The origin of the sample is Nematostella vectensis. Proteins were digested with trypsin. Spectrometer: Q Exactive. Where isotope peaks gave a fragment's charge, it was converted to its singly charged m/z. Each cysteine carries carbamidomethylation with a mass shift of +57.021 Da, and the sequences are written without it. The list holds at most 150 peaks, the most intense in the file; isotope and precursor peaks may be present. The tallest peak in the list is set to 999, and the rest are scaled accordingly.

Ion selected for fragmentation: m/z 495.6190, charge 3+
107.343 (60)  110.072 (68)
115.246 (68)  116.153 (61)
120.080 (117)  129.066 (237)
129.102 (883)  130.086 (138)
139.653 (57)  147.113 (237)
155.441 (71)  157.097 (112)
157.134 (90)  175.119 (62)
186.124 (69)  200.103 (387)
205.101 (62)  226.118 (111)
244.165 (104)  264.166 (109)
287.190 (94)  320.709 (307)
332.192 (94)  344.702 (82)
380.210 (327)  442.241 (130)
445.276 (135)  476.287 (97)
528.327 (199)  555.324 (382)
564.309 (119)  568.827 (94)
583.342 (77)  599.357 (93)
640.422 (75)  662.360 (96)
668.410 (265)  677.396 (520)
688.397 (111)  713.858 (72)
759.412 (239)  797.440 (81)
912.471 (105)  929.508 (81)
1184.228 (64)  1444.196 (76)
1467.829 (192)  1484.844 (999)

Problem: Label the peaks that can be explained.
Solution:
y1 +K 147.11
y3 +AN 332.19
y4 +L 445.28
y5²⁺ +K 287.19
y6 +D 688.40
y6²⁺ 344.70
b4 442.24
b5 +L 555.32
b6 +L 668.41
b8 +ED 912.47
y1-H2O 129.10
y1-NH3 130.09
p 1484.84

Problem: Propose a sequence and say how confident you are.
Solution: {"GLRDLLEDKLANK": "99%"}